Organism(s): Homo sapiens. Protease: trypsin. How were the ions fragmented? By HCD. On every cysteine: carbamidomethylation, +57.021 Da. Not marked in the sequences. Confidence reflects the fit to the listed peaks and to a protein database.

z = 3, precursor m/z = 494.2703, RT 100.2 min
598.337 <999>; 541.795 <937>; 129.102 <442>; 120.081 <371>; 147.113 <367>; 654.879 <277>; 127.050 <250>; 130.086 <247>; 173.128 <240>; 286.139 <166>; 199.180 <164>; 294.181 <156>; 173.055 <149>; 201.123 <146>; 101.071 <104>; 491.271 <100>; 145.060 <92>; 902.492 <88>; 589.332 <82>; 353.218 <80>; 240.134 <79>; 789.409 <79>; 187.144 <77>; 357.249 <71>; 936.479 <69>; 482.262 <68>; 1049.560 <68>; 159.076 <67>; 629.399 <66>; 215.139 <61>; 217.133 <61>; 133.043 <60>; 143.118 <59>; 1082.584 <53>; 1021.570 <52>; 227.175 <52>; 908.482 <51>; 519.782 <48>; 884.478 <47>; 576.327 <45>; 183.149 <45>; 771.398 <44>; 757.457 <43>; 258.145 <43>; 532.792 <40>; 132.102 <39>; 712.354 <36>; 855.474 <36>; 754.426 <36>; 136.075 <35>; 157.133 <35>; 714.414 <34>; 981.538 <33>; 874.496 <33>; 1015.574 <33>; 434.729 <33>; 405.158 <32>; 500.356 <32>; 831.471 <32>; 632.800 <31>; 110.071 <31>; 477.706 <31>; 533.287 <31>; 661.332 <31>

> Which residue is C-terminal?
Lysine [K].

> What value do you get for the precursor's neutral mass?
1479.789 Da, calculated as (m/z − 1.00728) × 3.

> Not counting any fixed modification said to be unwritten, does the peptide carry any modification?
None to report.

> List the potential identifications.
GDIITIRTESTFK - very high, 99%

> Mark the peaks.
F immonium 120.081; y1-H2O 129.102; y1-NH3 130.086; a2 145.060; y1 147.113; b2 173.055; int IT-CO 187.144; int II-CO 199.180; int IT 215.139; int II 227.175; a3 258.145; b3 286.139; y2 294.181; y7++ 434.729; y4 482.262; y8++ 491.271; y9-H2O++ 532.792; y9-NH3++ 533.287; y9++ 541.795; y10-H2O++ 589.332; y10++ 598.337; y11++ 654.879; y6 712.354; y8 981.538; y9 1082.584

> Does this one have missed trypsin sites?
Missed cleavages: 1; C-terminal to R7.

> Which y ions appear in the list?
y1, y2, y4, y6, y7, y8, y9, y10 and y11.

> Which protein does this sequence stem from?
Myelin P2 protein (PMP2, P02689), residues 47 to 59.